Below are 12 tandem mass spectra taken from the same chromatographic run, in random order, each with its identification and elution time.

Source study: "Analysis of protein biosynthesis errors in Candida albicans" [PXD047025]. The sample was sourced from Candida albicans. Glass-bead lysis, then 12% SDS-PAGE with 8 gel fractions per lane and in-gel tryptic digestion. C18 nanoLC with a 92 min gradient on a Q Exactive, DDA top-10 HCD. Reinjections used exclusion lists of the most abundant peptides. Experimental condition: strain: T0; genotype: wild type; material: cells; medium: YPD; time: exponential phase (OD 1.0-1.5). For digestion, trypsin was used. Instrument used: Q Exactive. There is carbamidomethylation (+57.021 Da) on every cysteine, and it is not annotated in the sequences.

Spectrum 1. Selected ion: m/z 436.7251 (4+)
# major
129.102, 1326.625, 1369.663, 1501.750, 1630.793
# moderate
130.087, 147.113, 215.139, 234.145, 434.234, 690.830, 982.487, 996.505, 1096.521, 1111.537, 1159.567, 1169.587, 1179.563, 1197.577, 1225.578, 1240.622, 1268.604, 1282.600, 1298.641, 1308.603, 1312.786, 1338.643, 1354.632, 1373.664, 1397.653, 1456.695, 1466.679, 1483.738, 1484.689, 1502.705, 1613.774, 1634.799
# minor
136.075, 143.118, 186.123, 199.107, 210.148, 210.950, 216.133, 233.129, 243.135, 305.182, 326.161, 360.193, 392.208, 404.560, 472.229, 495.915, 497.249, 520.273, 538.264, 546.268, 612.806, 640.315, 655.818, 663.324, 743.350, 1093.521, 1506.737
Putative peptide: IEWRPGRVDDNTASK, 99%
Annotation:
y1-H2O 129.102
y1-NH3 130.087
y1 147.113
a2 215.139
y2-H2O 216.133
y2 234.145
b2 243.135
y3 305.182
int(EWR) 472.229
y5 520.273
b10++ 612.806
y11 1159.567
y12-NH3 1298.641
b11 1338.643
y13-H2O 1483.738
y13 1501.750
y14-NH3 1613.774
y14 1630.793
Eluted at 25.9 min

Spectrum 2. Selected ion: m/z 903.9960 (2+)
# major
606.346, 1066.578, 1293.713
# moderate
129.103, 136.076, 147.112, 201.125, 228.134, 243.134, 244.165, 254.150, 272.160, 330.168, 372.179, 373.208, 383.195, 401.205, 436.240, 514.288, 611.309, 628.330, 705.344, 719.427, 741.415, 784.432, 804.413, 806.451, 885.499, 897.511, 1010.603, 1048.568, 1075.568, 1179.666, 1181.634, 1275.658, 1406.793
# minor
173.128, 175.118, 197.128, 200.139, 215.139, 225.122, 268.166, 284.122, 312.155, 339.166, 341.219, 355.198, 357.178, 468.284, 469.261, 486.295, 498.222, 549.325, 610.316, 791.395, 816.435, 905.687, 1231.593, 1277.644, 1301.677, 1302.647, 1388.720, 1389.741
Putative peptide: ASLEINIYPSIGLSTTK, 99%
Annotation:
y1-H2O 129.103
imm Y 136.076
y1 147.112
int(SL-CO) 173.128
int(IN-CO) 200.139
int(SL) 201.125
int(LE-CO) 215.139
int(LE-H2O) 225.122
int(IN) 228.134
int(LE) 243.134
a3 244.165
b3-H2O 254.150
b3 272.160
int(SLE-H2O) 312.155
int(SLE) 330.168
int(EIN-H2O) 339.166
int(INI) 341.219
int(PSIG) 355.198
int(EIN) 357.178
a4 373.208
b4-H2O 383.195
b4 401.205
y4 436.240
int(PSIGL) 468.284
a5 486.295
b5 514.288
y5 549.325
y6 606.346
b6-H2O 610.316
b6-NH3 611.309
b6 628.330
y7 719.427
b7 741.415
y8 806.451
y9-H2O 885.499
y10-H2O 1048.568
y10 1066.578
y11 1179.666
y12 1293.713
y13 1406.793
Eluted at 70.4 min

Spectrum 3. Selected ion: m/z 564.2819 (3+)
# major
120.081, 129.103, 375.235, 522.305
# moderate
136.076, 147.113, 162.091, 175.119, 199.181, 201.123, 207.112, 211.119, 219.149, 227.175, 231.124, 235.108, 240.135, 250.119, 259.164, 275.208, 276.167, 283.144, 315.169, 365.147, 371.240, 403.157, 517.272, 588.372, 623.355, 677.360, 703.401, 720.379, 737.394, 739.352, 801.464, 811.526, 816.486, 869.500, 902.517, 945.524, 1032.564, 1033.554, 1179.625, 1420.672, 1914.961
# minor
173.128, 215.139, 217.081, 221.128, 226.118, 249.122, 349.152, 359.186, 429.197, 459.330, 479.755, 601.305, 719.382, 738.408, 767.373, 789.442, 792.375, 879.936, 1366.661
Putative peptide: FSNYFSEIDEAIKK, 99%
Annotation:
imm F 120.081
y1-H2O 129.103
imm Y 136.076
y1 147.113
a2 207.112
b2 235.108
y2 275.208
b3 349.152
int(SNY) 365.147
int(IDEA) 429.197
y4 459.330
y5 588.372
y6 703.401
y7 816.486
y8 945.524
y9 1032.564
y10 1179.625
Eluted at 60.7 min

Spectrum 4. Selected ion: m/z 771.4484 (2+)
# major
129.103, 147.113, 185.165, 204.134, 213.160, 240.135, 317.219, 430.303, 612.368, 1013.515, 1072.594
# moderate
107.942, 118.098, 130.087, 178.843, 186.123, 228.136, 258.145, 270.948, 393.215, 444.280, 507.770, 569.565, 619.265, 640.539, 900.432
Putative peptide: IVEKDNSNLVILGK, 99%
Annotation:
y1-H2O 129.103
y1-NH3 130.087
y1 147.113
a2 185.165
y2-H2O 186.123
y2 204.134
b2 213.160
int(NL) 228.136
int(EK-H2O) 240.135
int(EK) 258.145
y3 317.219
y4 430.303
b8 900.432
b9 1013.515
y10 1072.594
Eluted at 35.7 min

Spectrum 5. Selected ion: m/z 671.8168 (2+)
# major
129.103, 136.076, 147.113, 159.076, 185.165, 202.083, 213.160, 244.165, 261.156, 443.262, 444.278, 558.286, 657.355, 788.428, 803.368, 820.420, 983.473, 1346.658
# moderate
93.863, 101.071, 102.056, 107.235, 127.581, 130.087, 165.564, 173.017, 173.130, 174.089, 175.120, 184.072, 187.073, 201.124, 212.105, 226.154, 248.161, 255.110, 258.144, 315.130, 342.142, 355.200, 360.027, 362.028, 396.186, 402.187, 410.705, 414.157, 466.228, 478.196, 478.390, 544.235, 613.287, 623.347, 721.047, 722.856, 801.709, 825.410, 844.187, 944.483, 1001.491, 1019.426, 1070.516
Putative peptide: ASNSYYVDAQPK, 99%
Annotation:
imm Q 101.071
y1-H2O 129.103
y1-NH3 130.087
imm Y 136.076
y1 147.113
b2 159.076
y2-H2O 226.154
y2 244.165
b3-H2O 255.110
int(DAQ) 315.130
b4-H2O 342.142
y3-NH3 355.200
y4 443.262
y5 558.286
y6 657.355
y7 820.420
y8 983.473
y9 1070.516
Eluted at 26.2 min

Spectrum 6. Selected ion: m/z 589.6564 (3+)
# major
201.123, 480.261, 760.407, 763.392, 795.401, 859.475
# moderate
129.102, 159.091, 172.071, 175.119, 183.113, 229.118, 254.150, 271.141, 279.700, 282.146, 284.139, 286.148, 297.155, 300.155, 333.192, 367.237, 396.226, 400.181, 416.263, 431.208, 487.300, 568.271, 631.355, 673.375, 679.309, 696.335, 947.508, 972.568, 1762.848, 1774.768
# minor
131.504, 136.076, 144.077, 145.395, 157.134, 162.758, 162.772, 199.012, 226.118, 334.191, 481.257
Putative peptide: NGVEPAQVLVSWAIQR, 99%
Annotation:
a2 144.077
imm W 159.091
b2 172.071
y1 175.119
b3 271.141
y2-NH3 286.148
int(PAQ) 297.155
int(PAQV) 396.226
b4 400.181
y3 416.263
y4 487.300
b6 568.271
y5 673.375
b7-NH3 679.309
b7 696.335
y6 760.407
b8 795.401
y7 859.475
y8 972.568
Probably co-isolated: EVAIPWFWK, charge 2, m/z 588.32; its peaks: b2 229.118, b3 300.155, y2 333.192, y3 480.261, y5 763.392, y7 947.508
Eluted at 78.9 min

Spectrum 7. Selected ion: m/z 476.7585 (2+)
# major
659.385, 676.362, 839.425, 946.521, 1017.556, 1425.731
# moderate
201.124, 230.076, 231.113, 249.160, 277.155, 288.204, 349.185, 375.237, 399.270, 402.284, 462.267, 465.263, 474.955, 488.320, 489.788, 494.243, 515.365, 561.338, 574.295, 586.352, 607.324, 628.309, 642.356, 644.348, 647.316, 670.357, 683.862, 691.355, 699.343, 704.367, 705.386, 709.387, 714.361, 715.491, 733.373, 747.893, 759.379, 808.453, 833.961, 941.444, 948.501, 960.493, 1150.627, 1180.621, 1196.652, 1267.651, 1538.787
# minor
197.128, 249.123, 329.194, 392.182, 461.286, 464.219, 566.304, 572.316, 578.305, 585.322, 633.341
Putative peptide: IYDVLSSR, 99%
Annotation:
a2 249.160
b2 277.155
y3 349.185
b3 392.182
y4 462.267
y5 561.338
y6 676.362
y7 839.425
Eluted at 37.4 min

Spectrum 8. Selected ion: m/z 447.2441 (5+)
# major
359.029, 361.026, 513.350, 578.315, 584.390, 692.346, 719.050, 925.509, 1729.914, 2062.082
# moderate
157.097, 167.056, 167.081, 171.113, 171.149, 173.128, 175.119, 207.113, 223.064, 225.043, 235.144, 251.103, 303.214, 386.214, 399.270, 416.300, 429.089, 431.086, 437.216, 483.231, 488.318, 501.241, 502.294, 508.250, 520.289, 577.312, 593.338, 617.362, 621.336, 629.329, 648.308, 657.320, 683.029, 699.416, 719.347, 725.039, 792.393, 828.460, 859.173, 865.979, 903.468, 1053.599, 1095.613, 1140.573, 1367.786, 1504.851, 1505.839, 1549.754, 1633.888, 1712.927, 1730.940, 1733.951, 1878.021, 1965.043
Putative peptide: AVPSFPEHWKKPEDAPIKR, 99%
Annotation:
b2 171.113
y1 175.119
y2 303.214
y3-NH3 399.270
y3 416.300
y12+++ 502.294
y4 513.350
y5 584.390
y6 699.416
y7 828.460
y14++ 865.979
y8 925.509
y9 1053.599
y11 1367.786
y12 1504.851
y13 1633.888
y14-H2O 1712.927
y14 1730.940
y15 1878.021
y16 1965.043
y17 2062.082
Eluted at 33.2 min

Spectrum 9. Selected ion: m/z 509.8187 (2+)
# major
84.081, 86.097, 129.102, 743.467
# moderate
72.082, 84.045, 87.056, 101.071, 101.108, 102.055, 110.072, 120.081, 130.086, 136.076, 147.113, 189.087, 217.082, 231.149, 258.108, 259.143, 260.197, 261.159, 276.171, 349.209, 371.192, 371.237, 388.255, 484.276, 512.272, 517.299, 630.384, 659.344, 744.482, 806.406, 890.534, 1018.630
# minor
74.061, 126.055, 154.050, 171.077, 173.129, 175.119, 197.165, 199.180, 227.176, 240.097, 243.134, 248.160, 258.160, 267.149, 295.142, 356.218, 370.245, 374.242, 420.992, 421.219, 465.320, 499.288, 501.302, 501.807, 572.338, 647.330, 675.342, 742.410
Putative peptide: KFLIEQLK, 99%
Annotation:
imm E-H2O 84.045
imm K-NH3 84.081
imm L/I 86.097
imm Q 101.071
a1 101.108
imm E 102.055
imm F 120.081
y1-H2O 129.102
y1-NH3 130.086
y1 147.113
b2-H2O 258.160
b2-NH3 259.143
y2 260.197
b2 276.171
int(LIE) 356.218
y3-H2O 370.245
int(IEQ) 371.192
int(FLI) 374.242
y3 388.255
int(LIEQ) 484.276
y4-H2O 499.288
prec-NH3++ 501.302
y4 517.299
y5 630.384
b6-NH3 742.410
y6 743.467
y7 890.534
prec 1018.630
Eluted at 37.1 min

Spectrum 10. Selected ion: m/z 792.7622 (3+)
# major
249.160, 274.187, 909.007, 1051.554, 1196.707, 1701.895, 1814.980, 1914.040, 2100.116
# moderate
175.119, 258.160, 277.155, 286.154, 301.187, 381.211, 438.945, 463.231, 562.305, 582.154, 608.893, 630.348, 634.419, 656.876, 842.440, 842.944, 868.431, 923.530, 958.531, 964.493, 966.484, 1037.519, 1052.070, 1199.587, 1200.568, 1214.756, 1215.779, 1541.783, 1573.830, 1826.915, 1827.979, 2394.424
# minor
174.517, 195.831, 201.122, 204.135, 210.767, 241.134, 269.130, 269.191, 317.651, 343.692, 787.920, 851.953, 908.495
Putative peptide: YIWVLQFDDIRTPVLQDVR, 99%
Annotation:
y1 175.119
a2 249.160
int(WV-CO) 258.160
y2 274.187
b2 277.155
int(WV) 286.154
b3 463.231
b4 562.305
y5 630.348
y14-H2O++ 842.440
y14-NH3++ 842.944
y10 1196.707
y13 1573.830
y14 1701.895
y15 1814.980
y16 1914.040
y17 2100.116
Eluted at 81.4 min

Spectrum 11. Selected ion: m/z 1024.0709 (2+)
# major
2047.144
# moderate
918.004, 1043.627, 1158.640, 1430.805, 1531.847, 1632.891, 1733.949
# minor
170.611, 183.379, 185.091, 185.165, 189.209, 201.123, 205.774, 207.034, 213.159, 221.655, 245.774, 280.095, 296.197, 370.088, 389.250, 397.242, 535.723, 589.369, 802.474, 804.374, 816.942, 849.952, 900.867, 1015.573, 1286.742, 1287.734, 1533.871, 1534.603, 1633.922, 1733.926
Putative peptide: VITTTTGSKDLQNVSLTLR, 99%
Annotation:
a2 185.165
int(SL) 201.123
b2 213.159
b3-H2O 296.197
y3 389.250
b4-H2O 397.242
y5 589.369
y7 802.474
y15++ 816.942
y17++ 918.004
prec-NH3++ 1015.573
y9 1043.627
y10 1158.640
y11 1286.742
y11 iso1 1287.734
y13 1430.805
y14 1531.847
y15 1632.891
y16 1733.949
prec 2047.144
Eluted at 47.7 min

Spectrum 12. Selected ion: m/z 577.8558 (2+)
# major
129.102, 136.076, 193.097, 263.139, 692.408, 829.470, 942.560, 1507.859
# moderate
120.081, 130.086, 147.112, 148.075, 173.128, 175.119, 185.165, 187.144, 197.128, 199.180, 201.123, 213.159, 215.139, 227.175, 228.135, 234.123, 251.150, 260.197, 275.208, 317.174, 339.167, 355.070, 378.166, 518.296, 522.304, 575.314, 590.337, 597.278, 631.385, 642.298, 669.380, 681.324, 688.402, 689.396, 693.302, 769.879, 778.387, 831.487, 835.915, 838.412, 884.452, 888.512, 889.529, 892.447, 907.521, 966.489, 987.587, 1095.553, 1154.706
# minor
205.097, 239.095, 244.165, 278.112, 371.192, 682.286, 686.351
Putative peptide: LVLHGLYALR, 99%
Annotation:
imm Y 136.076
y1 175.119
a2 185.165
b2 213.159
y4 522.304
y6 692.408
y7 829.470
y8 942.560
prec 1154.706
Eluted at 46.4 min